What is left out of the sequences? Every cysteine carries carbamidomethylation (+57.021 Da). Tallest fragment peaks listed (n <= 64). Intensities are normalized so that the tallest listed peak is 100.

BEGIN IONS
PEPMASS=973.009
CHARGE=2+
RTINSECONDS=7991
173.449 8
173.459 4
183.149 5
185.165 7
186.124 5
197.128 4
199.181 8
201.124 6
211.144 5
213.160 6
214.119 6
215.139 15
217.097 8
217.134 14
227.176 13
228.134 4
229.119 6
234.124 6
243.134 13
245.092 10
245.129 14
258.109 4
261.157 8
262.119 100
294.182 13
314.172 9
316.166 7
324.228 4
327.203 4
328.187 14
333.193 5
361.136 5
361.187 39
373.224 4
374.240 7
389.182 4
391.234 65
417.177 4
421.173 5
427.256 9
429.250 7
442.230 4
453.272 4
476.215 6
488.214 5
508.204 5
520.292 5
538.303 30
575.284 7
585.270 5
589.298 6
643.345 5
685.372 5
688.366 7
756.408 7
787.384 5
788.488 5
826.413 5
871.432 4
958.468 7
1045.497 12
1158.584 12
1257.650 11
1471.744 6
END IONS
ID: FNVIDVVLSSDAFFPFK
Reliability: firm
Calculated monoisotopic mass: 1944.0033 Da
Share of listed intensity explained: 72%
From protein: Bifunctional purine biosynthesis protein PurH (purH, D5RA24)
Protein's organism: Fusobacterium nucleatum
Neutral mass: 1944.003 Da
Marked peaks:
262.119,b2
391.234,y3
361.187,b3
538.303,y4
328.187,int. VID
245.129,int. FP
217.134,int. FP-CO
294.182,y2
1045.497,y9
1158.584,y10
1257.650,y11
245.092,b2-NH3
314.172,int. DVV
427.256,int. VIDV
958.468,y8
756.408,y6
688.366,b6
185.165,int. VI-CO
1471.744,y13
234.124,a2
589.298,b5
213.160,int. VI
214.119,int. NV
201.124,int. LS
229.119,int. ID
685.372,y5
186.124,int. NV-CO
421.173,int. SDAF
333.193,a3
361.136,int. SSDA
520.292,y4-H2O
373.224,y3-H2O
442.230,int. NVID
871.432,y7
327.203,int. NVI

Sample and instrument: Sampled organism(s): Fusobacterium nucleatum subsp. nucleatum ATCC 23726. Conditions of this sample: strain: ATCC 23726; material: cells; genome: NZ_CP028109.1. Peptides were generated by digestion with trypsin. Mass spectrometer Orbitrap Fusion, fragmentation HCD.